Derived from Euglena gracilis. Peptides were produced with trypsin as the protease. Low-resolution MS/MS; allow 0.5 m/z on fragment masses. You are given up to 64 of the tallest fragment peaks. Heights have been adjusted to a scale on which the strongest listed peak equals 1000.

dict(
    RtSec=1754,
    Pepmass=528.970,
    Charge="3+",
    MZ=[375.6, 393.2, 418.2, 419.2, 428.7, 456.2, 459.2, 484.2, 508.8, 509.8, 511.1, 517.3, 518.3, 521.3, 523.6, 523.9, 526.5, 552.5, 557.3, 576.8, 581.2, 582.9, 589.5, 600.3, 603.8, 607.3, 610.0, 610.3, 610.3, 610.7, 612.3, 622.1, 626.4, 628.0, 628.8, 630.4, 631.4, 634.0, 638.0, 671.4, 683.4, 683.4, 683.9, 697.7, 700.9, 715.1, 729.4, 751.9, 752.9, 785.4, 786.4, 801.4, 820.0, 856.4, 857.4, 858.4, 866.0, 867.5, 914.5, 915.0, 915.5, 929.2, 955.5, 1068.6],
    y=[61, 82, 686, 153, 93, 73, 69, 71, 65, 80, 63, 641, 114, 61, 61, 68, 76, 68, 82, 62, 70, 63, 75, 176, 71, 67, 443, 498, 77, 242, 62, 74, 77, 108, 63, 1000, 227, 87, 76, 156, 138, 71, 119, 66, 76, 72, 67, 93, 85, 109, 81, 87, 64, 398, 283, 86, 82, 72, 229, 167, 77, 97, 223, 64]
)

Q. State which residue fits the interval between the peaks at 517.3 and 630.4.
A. Spacing 113.1 -> leucine or isoleucine (L/I), residue mass 113.1.

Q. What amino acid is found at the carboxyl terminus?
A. Arginine [R].

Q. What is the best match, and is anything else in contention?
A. KETLQANAVLVSVGR
Chance of being right: 0.99
Other contenders: none in contention

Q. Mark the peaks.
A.
- b7^2, 393.2
- y4, 418.2
- y4 M+1, 419.2
- b8^2, 428.7
- y5, 517.3
- y5 M+1, 518.3
- y11^2, 557.3
- b5, 600.3
- b12^2, 628.0
- y6, 630.4
- y6 M+1, 631.4
- b6, 671.4
- y7, 729.4
- b7, 785.4
- b8, 856.4
- b8 M+1, 857.4
- y9, 914.5
- b9, 955.5
- b10, 1068.6

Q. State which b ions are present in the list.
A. b5, b6, b7, b8, b9, b10 and b12.

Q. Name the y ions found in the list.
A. y4, y5, y6, y7, y9 and y11.